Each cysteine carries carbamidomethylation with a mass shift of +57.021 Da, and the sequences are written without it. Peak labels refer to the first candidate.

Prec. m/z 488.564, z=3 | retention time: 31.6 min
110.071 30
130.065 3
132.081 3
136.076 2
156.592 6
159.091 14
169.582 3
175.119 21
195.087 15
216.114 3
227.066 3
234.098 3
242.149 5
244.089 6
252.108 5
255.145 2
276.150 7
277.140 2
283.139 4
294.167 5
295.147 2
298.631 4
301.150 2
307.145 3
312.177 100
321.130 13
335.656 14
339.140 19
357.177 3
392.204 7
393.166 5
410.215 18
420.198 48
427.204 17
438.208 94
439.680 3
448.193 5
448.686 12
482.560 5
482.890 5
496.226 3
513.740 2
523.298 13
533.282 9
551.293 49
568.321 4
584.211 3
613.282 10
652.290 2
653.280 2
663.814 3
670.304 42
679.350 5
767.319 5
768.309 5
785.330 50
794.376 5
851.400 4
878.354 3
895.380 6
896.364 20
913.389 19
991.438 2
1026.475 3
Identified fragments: 110.071 is immonium H; 156.592 is y2++; 159.091 is immonium W; 175.119 is y1; 195.087 is b2; 234.098 is b3-H2O; 242.149 is int LQ; 252.108 is b3; 276.150 is b6++; 294.167 is y2-H2O; 295.147 is y2-NH3; 298.631 is y4-NH3++; 301.150 is int GGSV; 307.145 is y4++; 312.177 is y2; 321.130 is b4-H2O; 335.656 is y5++; 339.140 is b4; 357.177 is int LQD; 393.166 is y6++; 410.215 is a5; 420.198 is b5-H2O; 427.204 is y3; 438.208 is b5; 448.193 is y7-H2O++; 448.686 is y7-NH3++; 482.560 is prec-H2O+++; 482.890 is prec-NH3+++; 513.740 is y8++; 523.298 is a6; 533.282 is b6-H2O; 551.293 is b6; 613.282 is y4; 652.290 is y5-H2O; 653.280 is y5-NH3; 663.814 is y12++; 670.304 is y5; 679.350 is b7; 767.319 is y6-H2O; 768.309 is y6-NH3; 785.330 is y6; 794.376 is b8; 851.400 is b9; 895.380 is y7-H2O; 896.364 is y7-NH3; 913.389 is y7; 1026.475 is y8
Rank 1: HGGSVLQDGWDHR, almost certain, 99%
Modified residues: none
Chemical formula: C62H90N22O20
Share of listed intensity explained: 93%
Bonds covered: 12 of 12
From protein: Lysozyme g-like protein 2 (LYG2, Q86SG7)
Position in protein: 107-119

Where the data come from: The sample was sourced from Homo sapiens. Fragmentation was carried out by HCD.